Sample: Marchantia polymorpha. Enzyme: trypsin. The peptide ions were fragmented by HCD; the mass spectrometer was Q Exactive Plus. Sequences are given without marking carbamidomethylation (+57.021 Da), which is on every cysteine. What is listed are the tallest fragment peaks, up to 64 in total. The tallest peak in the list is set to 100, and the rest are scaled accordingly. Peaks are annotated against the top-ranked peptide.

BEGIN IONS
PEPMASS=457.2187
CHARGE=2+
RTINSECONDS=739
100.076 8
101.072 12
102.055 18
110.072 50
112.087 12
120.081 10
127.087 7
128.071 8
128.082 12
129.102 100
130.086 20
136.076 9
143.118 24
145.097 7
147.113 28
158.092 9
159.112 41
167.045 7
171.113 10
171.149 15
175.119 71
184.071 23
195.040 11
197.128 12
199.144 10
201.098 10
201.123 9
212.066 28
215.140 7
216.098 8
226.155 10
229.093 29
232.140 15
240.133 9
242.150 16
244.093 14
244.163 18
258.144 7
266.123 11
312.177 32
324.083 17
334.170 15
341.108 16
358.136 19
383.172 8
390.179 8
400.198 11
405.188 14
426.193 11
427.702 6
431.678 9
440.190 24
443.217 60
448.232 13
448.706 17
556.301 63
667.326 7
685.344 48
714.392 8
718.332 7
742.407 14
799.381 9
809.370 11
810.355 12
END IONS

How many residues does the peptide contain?
The peptide is 7 residues long.

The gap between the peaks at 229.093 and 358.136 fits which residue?
The difference is 129.043, which corresponds to glutamate (E), residue mass 129.043.

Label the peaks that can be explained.
y1 +R 175.12, y2 +H 312.18, y3 +M 443.22, y4 +L 556.30, y5 +E 685.34, y6 +N 799.38, y6^2 400.20, b2 +NN 229.09, b3 +E 358.14, y1-NH3 158.09, y3-NH3 426.19, y5-H2O^2 334.17, b2-NH3 212.07, b3-NH3 341.11, a2 201.10, p-NH3^2 448.71, int(NE-CO) 216.10, int(NE) 244.09, immonium E 102.06, immonium H 110.07, immonium R-NH3 112.09

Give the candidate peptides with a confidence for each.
{"NNELMHR": "99%"}

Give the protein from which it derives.
Tyrosinase copper-binding domain-containing protein (AXG93_2675s1460, A0A176VQY9), residues 307 to 313 (shared; other genes: 3).